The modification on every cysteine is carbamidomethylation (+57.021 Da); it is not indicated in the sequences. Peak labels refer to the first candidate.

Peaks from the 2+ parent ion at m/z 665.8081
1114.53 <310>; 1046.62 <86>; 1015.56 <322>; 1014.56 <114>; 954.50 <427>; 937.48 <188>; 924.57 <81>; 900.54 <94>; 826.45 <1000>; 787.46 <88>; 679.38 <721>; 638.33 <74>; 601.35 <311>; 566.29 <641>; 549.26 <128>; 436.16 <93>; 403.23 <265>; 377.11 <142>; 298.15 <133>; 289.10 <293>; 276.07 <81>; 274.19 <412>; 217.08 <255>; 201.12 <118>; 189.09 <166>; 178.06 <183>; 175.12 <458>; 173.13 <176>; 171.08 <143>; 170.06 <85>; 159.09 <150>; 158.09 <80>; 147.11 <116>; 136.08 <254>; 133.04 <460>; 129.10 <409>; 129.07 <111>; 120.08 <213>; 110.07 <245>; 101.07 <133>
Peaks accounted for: [(175.12, "y(1)"), (274.19, "y(2)"), (403.23, "y(3)"), (566.29, "y(4)"), (679.38, "y(5)"), (826.45, "y(6)"), (954.50, "y(7)"), (1114.53, "y(8)"), (217.08, "b(2)"), (377.11, "b(3)"), (158.09, "y(1)-NH3"), (937.48, "y(7)-NH3"), (189.09, "a(2)"), (276.07, "int. DC"), (289.10, "int. CQ"), (436.16, "int. CQF"), (101.07, "imm Q"), (120.08, "imm F"), (133.04, "imm C(cam)"), (136.08, "imm Y")]
Sequence: TDCQFLYEVR
Chance of being right: 99%
Molecular formula: C58H87N15O19S
Theoretical neutral mass: 1329.6023 Da
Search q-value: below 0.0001
From protein: Guanylyl cyclase C (Gucy2c, Q3UWA6)
Protein positions: 974-983
Measured neutral mass: 1329.602 Da

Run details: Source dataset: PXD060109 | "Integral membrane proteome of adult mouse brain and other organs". organism=Mus musculus. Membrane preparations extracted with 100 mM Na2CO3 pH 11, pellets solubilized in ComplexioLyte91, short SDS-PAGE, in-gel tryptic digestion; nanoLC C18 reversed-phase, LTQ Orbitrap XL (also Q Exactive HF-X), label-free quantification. Recorded for this sample: genotype: wild type; material: intestine; extract: integral membrane fraction (carbonate-extracted); time: adult. The digestion used trypsin.